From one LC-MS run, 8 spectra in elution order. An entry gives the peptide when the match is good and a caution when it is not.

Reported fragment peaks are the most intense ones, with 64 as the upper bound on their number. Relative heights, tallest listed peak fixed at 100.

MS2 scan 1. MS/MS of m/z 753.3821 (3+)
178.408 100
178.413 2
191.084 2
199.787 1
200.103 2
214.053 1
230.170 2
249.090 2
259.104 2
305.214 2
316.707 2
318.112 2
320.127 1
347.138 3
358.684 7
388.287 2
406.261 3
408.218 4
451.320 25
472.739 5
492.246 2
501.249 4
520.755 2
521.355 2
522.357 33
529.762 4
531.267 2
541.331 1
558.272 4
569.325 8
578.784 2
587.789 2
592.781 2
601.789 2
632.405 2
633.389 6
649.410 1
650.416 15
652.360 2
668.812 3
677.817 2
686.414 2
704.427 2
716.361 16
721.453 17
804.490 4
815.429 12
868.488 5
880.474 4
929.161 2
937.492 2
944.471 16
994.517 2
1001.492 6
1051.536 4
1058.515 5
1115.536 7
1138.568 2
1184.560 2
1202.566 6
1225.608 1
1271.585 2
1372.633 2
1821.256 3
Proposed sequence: no confident match

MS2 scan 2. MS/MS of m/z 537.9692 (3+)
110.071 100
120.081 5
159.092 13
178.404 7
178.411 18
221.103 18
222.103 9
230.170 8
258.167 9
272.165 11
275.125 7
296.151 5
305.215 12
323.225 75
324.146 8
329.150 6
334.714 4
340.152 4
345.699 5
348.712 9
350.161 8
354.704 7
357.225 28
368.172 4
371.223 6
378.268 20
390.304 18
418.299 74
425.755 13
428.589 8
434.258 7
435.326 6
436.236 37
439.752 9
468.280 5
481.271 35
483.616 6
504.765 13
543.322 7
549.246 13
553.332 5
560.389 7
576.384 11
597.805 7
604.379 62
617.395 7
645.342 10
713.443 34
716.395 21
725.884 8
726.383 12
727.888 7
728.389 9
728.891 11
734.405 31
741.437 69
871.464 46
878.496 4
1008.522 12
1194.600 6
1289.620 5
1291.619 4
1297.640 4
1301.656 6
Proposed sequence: unassigned

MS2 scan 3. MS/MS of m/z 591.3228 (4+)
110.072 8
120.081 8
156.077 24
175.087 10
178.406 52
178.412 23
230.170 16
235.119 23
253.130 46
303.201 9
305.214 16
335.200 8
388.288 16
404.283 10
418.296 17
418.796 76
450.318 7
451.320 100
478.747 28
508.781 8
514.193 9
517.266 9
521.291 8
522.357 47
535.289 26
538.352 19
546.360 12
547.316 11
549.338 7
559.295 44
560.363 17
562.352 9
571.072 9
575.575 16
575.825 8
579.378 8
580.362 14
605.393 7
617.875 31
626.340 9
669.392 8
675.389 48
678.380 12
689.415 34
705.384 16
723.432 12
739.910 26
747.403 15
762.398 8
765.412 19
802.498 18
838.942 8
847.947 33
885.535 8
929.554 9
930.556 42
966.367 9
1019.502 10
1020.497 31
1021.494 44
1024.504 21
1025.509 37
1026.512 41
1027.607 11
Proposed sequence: not identified

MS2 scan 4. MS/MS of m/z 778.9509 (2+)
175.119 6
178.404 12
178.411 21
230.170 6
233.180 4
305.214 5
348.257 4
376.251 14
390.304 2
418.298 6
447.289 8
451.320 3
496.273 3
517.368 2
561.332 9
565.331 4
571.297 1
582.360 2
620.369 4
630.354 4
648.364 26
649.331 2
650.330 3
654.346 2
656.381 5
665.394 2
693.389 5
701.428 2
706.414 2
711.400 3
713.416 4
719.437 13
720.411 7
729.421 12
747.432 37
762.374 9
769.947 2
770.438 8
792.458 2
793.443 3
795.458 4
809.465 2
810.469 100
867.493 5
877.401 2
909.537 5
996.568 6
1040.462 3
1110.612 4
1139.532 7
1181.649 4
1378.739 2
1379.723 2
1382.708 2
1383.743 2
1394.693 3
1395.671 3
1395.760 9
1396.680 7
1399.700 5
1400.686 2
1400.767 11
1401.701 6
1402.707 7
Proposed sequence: unidentified

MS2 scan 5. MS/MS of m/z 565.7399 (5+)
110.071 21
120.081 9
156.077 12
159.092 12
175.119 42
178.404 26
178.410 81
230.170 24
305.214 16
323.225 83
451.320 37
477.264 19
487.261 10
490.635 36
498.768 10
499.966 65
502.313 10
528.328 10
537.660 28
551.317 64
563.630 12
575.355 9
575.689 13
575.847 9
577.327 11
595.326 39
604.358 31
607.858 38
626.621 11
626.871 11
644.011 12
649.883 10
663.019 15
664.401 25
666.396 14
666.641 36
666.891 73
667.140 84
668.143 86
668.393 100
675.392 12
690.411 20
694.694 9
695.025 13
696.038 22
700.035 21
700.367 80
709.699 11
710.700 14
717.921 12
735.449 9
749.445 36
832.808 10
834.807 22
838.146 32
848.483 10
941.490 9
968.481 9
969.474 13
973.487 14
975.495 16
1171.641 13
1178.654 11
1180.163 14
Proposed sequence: unidentified

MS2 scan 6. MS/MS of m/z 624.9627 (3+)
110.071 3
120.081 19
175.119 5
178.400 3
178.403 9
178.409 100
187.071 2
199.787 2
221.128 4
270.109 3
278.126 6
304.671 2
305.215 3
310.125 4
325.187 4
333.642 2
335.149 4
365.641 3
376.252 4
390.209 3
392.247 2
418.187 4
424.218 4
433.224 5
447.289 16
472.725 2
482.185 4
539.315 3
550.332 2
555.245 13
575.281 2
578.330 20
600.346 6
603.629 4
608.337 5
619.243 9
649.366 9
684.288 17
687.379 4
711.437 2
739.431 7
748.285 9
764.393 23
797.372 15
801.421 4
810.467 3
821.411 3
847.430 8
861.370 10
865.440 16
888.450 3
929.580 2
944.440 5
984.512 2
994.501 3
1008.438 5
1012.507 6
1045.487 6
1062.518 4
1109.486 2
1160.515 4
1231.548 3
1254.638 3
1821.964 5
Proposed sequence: unidentified

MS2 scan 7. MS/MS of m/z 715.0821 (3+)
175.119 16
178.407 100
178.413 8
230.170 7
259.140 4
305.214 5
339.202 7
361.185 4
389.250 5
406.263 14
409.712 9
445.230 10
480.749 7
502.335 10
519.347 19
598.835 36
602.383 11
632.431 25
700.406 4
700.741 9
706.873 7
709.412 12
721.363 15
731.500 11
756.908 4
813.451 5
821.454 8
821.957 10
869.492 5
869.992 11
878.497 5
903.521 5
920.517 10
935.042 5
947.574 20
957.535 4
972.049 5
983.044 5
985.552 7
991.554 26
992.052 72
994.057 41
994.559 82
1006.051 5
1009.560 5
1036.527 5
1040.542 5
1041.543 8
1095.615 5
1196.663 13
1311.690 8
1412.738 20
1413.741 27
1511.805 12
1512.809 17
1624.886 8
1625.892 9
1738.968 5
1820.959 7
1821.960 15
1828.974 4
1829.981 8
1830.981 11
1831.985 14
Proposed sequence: no reliable match

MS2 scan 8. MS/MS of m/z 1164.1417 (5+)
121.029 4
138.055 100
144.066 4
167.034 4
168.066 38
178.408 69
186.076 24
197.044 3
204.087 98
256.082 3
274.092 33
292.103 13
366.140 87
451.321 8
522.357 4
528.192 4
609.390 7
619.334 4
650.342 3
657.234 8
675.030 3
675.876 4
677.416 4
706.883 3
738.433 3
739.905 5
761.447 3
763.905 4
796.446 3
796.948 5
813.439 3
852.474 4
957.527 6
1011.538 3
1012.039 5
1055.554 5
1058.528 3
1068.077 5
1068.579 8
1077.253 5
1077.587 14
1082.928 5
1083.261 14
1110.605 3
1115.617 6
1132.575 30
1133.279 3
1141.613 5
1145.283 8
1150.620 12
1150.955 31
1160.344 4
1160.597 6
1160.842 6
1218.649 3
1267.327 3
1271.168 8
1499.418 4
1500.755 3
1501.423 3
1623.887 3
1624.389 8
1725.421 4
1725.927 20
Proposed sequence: no confident match

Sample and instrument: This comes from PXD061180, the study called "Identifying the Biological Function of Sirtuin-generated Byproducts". Species sampled: Homo sapiens. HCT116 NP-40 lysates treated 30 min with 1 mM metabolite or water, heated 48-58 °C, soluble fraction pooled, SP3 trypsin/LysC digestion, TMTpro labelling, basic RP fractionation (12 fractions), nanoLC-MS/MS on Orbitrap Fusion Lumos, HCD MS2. Peptides were produced with trypsin as the protease. Instrument and fragmentation method: Orbitrap Fusion Lumos, HCD.